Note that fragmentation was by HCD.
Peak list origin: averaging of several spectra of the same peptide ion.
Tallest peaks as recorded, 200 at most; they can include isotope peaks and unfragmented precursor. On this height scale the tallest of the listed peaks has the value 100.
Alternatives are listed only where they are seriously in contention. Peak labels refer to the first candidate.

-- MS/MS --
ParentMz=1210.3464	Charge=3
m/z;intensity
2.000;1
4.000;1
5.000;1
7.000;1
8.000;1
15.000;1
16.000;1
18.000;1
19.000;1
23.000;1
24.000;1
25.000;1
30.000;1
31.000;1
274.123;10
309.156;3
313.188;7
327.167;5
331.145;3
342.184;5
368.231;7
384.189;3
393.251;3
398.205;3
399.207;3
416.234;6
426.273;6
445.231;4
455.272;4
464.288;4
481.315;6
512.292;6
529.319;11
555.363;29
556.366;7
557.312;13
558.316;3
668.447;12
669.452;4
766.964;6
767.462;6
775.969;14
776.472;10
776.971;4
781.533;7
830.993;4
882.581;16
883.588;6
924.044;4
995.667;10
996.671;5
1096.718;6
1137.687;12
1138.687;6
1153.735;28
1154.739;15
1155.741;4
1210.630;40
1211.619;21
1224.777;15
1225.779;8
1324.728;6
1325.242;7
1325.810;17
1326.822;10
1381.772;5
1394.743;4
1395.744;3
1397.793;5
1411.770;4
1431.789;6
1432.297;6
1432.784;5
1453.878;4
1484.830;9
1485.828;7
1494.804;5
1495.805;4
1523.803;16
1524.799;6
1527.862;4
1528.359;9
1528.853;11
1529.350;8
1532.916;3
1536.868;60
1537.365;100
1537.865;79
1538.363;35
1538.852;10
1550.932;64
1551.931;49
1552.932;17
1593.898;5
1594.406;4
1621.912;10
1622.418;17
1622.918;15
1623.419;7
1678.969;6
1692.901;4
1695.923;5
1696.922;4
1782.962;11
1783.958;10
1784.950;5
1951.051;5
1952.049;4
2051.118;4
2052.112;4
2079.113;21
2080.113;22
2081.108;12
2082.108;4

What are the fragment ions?
274.123,b3
309.156,internal PQT-H2O
327.167,internal PQT
384.189,internal SPAQ
398.205,internal PQTA
529.319,a6
555.363,y5
556.366,y5 M+1
557.312,b6
558.316,b6 M+1
668.447,y6
669.452,y6 M+1
766.964,y15-H2O^2
767.462,y15-H2O^2 M+1
775.969,y15^2
776.472,y15^2 M+1
776.971,y15^2 M+2
781.533,y7
830.993,y16-H2O^2
882.581,y8
883.588,y8 M+1
924.044,y18^2
995.667,y9
996.671,y9 M+1
1096.718,y10
1137.687,b11
1138.687,b11 M+1
1153.735,y11
1154.739,y11 M+1
1155.741,y11 M+2
1224.777,y12
1225.779,y12 M+1
1324.728,y25^2
1325.242,y25^2 M+1
1325.810,y13
1326.822,y13 M+1
1397.793,b13
1431.789,y27^2
1432.297,y27^2 M+1
1432.784,y27^2 M+2
1453.878,y14
1484.830,b14
1485.828,b14 M+1
1527.862,y29-H2O^2
1528.359,y29-NH3^2
1528.853,y29-NH3^2 M+1
1529.350,y29-NH3^2 M+2
1532.916,y15-H2O
1536.868,y29^2
1537.365,y29^2 M+1
1537.865,y29^2 M+2
1538.363,y29^2 M+3
1550.932,y15
1551.931,y15 M+1
1552.932,y15 M+2
1621.912,y31^2
1622.418,y31^2 M+1
1622.918,y31^2 M+2
1623.419,y31^2 M+3
1678.969,y16
1695.923,b16
1696.922,b16 M+1
1782.962,b17
1783.958,b17 M+1
1784.950,b17 M+2
1951.051,b19
1952.049,b19 M+1
2051.118,a20
2052.112,a20 M+1
2079.113,b20
2080.113,b20 M+1
2081.108,b20 M+2
2082.108,b20 M+3

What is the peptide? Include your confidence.
AAMLGLPLTLRPYSPNSPAQPQTAGTLTLLPVALR
P(correct): 0.99